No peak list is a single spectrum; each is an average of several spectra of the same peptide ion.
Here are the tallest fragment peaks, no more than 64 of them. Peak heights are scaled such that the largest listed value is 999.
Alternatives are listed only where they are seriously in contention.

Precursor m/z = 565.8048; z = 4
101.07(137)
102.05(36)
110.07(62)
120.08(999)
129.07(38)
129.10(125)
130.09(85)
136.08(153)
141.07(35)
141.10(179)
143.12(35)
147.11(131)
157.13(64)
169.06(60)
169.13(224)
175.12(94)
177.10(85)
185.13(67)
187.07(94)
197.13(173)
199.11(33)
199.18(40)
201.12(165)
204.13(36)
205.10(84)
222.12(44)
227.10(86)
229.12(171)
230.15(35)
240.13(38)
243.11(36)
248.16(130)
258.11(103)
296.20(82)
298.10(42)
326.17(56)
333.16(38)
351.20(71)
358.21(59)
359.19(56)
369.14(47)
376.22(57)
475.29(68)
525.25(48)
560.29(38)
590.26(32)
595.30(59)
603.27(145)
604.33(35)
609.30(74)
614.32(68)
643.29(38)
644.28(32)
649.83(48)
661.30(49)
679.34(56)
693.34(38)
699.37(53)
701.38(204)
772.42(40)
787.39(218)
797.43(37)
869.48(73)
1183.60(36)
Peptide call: FGQGEVAPVVAPAPAPAPEVQTK
Chance of being right: 0.90
Formula: C103H162N26O31
Backbone bonds with an ion: 10 of 22
Order not shown by the fragments: F1-G2, G4-A15
What each peak is:
147.11 y1
248.16 y2
376.22 y3
475.29 y4
604.33 y5
701.38 y6
351.20 y6++
772.42 y7
869.48 y8
205.10 b2
333.16 b3
129.10 y1-H2O
130.09 y1-NH3
230.15 y2-H2O
358.21 y3-H2O
359.19 y3-NH3
177.10 a2
240.13 internal APA
243.11 internal GQG
296.20 internal PVV
326.17 internal PEV
101.07 imm Q
102.05 imm E
120.08 imm F

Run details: The biological material was derived from Escherichia coli. Fragmented by HCD.